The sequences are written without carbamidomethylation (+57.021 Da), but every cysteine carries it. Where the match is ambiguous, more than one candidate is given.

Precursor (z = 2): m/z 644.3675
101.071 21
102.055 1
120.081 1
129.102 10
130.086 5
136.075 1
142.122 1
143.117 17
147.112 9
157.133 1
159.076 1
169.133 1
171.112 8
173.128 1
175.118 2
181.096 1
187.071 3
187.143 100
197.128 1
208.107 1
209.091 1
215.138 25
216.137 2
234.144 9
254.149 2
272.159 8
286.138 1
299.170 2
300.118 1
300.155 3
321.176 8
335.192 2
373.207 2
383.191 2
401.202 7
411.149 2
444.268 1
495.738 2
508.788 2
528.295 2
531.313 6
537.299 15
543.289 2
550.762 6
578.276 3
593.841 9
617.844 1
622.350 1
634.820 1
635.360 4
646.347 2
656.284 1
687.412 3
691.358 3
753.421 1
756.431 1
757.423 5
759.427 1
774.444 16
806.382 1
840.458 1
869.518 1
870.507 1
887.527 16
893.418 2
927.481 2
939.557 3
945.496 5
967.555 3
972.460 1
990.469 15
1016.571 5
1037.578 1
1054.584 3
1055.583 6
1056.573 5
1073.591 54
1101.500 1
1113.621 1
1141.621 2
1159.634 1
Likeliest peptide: TLGEISRPISSK
Est. probability: 99%
Other possibilities: none found
Modified residues: none
Chemical formula: C55H98N16O19
Theoretical neutral mass: 1286.7194 Da
Error: +0.8 ppm
Explained intensity: 74%
From protein: Mitochondria-targeted chaperonin (CPN60_1, B7FQ72)
Neutral mass: 1286.720 Da
Residues whose order the peaks leave open: P8-I9
Fragment ions: 147.112 is y1 +K, 234.144 is y2 +S, 321.176 is y3 +S, 531.313 is y5 +PI, 687.412 is y6 +R, 774.444 is y7 +S, 887.527 is y8 +I, 444.268 is y8 2+, 1016.571 is y9 +E, 508.788 is y9 2+, 1073.591 is y10 +G, 537.299 is y10 2+, 593.841 is y11 2+ +L, 215.138 is b2 +TL, 272.159 is b3 +G, 401.202 is b4 +E, 757.423 is b7 +ISR, 967.555 is b9 +PI, 1054.584 is b10 +S, 1141.621 is b11 +S, 129.102 is y1-H2O, 130.086 is y1-NH3, 216.137 is y2-H2O, 756.431 is y7-H2O, 869.518 is y8-H2O, 870.507 is y8-NH3, 1055.583 is y10-H2O, 1056.573 is y10-NH3, 528.295 is y10-H2O 2+, 197.128 is b2-H2O, 254.149 is b3-H2O, 383.191 is b4-H2O, 187.143 is a2, 373.207 is a4, 939.557 is a9, 1113.621 is a11, 635.360 is precursor-H2O 2+, 159.076 is GE-CO internal, 187.071 is GE internal, 300.155 is LGE internal, 102.055 is Imm-E
Probable co-eluting peptide: GIQPSDINETSK (2+), giving 171.112 is b2, 299.170 is b3, 335.192 is y3, 578.276 is y5, 691.358 is y6, 806.382 is y7, 893.418 is y8, 990.469 is y9

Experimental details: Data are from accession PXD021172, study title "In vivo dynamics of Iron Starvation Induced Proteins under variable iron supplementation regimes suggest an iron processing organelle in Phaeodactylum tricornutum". Organism of origin: Phaeodactylum tricornutum. Recorded for this sample: material: cells. Cleavage enzyme: trypsin. What were the spectra measured on? Q Exactive Plus.